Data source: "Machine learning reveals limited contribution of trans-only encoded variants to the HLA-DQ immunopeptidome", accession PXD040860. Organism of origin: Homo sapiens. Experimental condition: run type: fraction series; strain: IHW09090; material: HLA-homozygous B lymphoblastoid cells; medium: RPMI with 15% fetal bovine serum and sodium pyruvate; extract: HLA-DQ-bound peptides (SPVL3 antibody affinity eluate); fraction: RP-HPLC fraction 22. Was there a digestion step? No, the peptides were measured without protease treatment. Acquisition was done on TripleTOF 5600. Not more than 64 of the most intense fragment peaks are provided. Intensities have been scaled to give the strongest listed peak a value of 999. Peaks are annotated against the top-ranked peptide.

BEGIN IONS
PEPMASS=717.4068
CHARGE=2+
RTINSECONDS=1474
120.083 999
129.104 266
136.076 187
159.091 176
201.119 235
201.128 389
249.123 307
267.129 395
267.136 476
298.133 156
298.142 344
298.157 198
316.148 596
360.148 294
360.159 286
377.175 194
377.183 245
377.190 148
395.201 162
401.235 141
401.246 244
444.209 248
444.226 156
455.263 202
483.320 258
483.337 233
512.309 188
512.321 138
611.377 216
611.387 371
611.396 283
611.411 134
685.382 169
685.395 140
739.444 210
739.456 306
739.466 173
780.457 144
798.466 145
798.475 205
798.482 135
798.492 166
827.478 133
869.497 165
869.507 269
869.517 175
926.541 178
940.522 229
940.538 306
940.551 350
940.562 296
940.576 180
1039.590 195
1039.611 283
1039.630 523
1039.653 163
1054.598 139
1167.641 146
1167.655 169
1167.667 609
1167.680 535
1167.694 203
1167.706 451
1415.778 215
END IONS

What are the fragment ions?
120.08 immonium F; 249.12 y_2-H2O; 267.14 y_2; 298.14 b_3-H2O; 316.15 b_3; 377.18 y_3-H2O; 685.38 b_7; 780.46 b_8-H2O; 798.48 b_8; 869.51 b_9; 940.55 b_10; 1039.61 b_11; 1167.67 b_12

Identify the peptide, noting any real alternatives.
ISDIGAKIAAVQFT - secure, 99%

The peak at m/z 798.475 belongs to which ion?
m/z 798.475: b_8, the first 8 residues (ISDIGAKI), charge 1+.

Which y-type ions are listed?
y2.

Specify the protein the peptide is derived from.
Cochlin (COCH, O43405), residues 399 to 412.